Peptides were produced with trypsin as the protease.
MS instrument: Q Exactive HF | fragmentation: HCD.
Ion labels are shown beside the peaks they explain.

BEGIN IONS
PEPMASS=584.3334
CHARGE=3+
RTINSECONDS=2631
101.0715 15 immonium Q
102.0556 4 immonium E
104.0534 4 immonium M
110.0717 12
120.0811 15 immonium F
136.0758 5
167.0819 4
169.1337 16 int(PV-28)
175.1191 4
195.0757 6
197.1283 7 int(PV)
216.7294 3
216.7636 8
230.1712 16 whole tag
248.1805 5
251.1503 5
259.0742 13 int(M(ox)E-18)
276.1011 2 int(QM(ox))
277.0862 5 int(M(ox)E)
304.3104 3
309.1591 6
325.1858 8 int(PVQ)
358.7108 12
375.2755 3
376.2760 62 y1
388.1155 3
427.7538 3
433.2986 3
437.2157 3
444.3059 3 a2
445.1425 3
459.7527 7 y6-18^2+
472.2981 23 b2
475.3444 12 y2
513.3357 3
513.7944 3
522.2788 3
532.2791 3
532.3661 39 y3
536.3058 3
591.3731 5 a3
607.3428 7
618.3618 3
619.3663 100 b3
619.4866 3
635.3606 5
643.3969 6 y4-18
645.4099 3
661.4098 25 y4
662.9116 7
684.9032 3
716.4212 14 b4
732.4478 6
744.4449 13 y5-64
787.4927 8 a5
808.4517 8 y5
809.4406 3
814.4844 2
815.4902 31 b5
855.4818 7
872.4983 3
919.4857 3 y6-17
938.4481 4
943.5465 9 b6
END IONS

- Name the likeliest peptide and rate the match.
  (tmt)-ELFPVQM(ox)EGVK(tmt) (confidence 99%)